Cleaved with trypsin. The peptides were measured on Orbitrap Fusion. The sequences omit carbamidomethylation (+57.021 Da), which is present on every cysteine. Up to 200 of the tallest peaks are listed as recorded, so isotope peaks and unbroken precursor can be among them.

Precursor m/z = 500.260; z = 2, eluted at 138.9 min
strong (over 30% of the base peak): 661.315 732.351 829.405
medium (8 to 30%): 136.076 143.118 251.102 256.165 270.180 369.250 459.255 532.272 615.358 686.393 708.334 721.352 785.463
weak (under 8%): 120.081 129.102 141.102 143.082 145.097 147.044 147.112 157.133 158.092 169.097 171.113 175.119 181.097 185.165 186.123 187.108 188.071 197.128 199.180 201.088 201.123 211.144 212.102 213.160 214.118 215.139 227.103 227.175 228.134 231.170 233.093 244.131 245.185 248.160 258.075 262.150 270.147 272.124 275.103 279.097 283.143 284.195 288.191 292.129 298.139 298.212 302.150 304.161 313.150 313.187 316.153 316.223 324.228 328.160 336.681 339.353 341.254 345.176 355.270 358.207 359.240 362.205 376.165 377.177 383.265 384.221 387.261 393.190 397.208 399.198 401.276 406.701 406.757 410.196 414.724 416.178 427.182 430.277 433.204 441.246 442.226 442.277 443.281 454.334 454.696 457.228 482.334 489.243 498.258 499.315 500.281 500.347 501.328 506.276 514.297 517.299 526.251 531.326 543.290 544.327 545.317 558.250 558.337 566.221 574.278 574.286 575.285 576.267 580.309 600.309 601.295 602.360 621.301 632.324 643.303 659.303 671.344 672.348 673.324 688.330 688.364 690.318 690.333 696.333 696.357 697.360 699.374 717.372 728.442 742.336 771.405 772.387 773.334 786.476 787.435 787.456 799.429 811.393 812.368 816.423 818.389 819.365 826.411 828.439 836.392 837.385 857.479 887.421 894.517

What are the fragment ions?
175.119: y1 | 304.161: y2 | 433.204: y3 | 532.272: y4 | 661.315: y5 | 732.351: y6 | 829.405: y7 | 171.113: b2 | 696.357: b7 | 158.092: y1-17 | 416.178: y3-17 | 643.303: y5-18 | 811.393: y7-18 | 143.118: a2 | 141.102: int. PA-28 | 169.097: int. PA | 201.088: int. AE | 211.144: int. LP | 298.139: int. PAE | 397.208: int. PAEV | 526.251: int. PAEVE | 697.360: b7 M+1

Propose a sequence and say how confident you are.
- GLPAEVEER (0.99)

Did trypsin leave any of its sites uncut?
There are none.

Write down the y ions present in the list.
y1, y2, y3, y4, y5, y6 and y7.